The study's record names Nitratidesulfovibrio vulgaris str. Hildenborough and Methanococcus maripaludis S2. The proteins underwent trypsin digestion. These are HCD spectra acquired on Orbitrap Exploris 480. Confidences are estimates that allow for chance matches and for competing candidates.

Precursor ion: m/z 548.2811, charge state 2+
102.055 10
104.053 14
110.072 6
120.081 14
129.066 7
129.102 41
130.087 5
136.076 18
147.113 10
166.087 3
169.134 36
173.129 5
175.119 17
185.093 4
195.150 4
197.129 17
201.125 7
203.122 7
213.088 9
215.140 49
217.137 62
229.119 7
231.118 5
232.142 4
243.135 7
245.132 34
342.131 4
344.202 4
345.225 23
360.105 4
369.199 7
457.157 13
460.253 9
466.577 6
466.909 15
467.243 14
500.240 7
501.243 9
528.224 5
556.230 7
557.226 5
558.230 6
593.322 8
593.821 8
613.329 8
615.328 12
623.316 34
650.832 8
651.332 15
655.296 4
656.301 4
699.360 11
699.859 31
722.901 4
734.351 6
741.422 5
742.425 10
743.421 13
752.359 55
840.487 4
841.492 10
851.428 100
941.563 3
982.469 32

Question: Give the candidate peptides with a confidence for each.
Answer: IMVEYDIGR, 0.99

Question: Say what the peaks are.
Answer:
y7: 851.428
a2: 217.137
y6: 752.359
y5: 623.316
b2: 245.132
y8: 982.469
y3: 345.225
imm Y: 136.076
y1: 175.119
imm M: 104.053
imm E: 102.055
y4: 460.253
internal VE-CO: 201.125
internal VE: 229.119
internal MV-CO: 203.122
y6-H2O: 734.351
internal MV: 231.118
y2: 232.142
b3: 344.202

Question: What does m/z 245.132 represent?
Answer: Peak m/z 245.132 -> b2: the first 2 residues (IM), charge 1+.

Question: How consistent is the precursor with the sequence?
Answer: theoretical_mz=548.2788; error=+4.2 ppm.

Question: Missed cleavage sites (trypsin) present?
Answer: No missed cleavages.